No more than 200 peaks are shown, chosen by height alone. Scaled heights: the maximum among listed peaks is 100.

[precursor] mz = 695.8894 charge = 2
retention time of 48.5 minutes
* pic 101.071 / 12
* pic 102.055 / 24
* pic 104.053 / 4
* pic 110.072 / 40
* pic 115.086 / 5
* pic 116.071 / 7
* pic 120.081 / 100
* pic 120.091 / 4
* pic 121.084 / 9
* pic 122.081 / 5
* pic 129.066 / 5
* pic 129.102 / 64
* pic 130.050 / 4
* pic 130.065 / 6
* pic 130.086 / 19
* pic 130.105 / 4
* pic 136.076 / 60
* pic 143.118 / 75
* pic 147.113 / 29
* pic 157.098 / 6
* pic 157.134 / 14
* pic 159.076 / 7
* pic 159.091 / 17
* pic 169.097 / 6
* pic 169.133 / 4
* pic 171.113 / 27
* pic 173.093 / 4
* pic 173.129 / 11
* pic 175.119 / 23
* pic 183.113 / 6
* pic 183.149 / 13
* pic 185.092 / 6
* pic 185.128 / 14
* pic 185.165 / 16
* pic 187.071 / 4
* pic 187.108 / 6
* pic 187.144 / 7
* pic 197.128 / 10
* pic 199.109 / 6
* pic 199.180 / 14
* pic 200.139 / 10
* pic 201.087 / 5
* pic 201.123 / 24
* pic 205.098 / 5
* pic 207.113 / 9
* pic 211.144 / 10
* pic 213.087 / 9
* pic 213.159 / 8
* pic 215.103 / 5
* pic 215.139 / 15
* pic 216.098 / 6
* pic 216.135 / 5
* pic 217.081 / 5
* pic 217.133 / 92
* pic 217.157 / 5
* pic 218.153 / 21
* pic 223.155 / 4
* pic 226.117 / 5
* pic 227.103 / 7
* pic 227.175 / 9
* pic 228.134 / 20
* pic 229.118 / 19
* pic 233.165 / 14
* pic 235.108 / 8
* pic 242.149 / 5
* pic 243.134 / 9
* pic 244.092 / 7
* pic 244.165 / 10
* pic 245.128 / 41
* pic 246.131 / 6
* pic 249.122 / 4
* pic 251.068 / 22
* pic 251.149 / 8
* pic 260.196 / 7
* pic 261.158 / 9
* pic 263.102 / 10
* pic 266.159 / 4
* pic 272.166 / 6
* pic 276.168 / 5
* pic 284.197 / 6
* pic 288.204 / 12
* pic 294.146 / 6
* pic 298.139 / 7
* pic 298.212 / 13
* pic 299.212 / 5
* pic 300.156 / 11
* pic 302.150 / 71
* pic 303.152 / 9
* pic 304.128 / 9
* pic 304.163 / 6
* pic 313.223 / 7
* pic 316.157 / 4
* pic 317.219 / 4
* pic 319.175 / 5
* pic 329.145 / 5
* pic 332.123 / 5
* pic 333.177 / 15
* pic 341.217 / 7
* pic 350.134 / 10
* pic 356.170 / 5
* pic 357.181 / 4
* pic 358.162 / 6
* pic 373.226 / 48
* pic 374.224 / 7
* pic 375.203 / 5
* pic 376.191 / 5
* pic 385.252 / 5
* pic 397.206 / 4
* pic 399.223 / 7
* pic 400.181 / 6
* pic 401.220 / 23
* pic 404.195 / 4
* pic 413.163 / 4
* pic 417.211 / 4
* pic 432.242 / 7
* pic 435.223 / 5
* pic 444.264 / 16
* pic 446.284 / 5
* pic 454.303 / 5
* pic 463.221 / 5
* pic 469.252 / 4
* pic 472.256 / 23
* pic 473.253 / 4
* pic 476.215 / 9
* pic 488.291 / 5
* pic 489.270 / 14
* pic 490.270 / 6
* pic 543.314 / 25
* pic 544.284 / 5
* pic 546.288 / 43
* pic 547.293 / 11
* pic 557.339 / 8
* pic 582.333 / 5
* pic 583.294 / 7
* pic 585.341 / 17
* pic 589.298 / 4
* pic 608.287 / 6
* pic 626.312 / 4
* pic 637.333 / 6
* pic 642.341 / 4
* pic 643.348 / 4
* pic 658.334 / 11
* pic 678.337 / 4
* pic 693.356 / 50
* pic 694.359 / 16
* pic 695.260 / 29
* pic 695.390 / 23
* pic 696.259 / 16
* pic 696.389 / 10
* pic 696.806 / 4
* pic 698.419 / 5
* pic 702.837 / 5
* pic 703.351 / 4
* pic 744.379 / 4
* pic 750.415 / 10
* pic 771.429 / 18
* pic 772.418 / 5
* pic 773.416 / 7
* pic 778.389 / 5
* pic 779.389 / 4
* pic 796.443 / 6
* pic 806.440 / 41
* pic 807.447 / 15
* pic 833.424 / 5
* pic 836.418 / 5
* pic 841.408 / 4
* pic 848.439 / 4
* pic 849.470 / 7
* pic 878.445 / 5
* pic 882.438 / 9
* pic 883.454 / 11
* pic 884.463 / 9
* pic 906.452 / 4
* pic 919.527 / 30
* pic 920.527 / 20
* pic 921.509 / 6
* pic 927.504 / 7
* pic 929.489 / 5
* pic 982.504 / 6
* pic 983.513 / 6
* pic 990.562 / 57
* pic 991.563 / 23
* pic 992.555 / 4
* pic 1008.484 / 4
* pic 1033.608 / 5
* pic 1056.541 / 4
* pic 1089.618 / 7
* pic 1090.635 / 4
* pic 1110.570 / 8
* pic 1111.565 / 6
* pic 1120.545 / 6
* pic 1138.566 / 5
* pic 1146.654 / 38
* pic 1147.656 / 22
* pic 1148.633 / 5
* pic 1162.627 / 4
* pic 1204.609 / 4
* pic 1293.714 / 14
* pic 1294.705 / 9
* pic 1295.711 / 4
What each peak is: 147.113 = y1 +K, 218.153 = y2 +A, 333.177 = y3 +D, 432.242 = y4 +V, 489.270 = y5 +G, 546.288 = y6 +G, 693.356 = y7 +F, 806.440 = y8 +L, 919.527 = y9 +L, 990.562 = y10 +A, 1146.654 = y12 +GV, 1293.714 = y13 +F, 245.128 = b2 +PF, 302.150 = b3 +G, 401.220 = b4 +V, 472.256 = b5 +A, 585.341 = b6 +L, 698.419 = b7 +L, 129.102 = y1-H2O, 130.086 = y1-NH3, 200.139 = y2-H2O, 201.123 = y2-NH3, 217.133 = a2, 373.226 = a4, 444.264 = a5, 143.118 = int VA-CO, 157.098 = int GV, 157.134 = int AL-CO, 159.076 = int DA-CO, 171.113 = int VA, 185.128 = int AL, 187.071 = int DA, 187.108 = int VD-CO, 199.180 = int LL-CO, 205.098 = int FG, 215.103 = int VD, 227.175 = int LL, 228.134 = int GVA, 233.165 = int LF-CO, 261.158 = int LF, 284.197 = int VAL, 298.212 = int ALL, 304.163 = int FGV, 329.145 = int GGVD, 341.217 = int GVAL, 375.203 = int FGVA, 120.081 = immonium F, 121.084 = immonium F isotope, 246.131 = b2 isotope, 299.212 = int ALL isotope, 303.152 = b3 isotope, 490.270 = y5 isotope, 547.293 = y6 isotope, 694.359 = y7 isotope, 807.447 = y8 isotope, 920.527 = y9 isotope, 991.563 = y10 isotope, 1147.656 = y12 isotope
Putative peptide: PFGVALLFGGVDAK
Confidence in the match: high, 99%
Precursor mass error: -1.0 ppm
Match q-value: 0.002

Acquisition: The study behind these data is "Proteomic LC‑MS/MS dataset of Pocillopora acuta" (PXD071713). The sample comes from Pocillopora acuta. Pools of 10 larvae extracted with TFA and neutralised with Tris, reduced (TCEP), alkylated (chloroacetamide), trypsin-digested and C18-desalted. NanoLC on CSH C18 with a 45 min gradient, Q Exactive HF, positive ESI, Top20 DDA. Sample conditions: material: whole larvae (pool of 10); time: stage 4 settler. Protease for the digest: trypsin. Spectra from Q Exactive HF, fragmentation method HCD.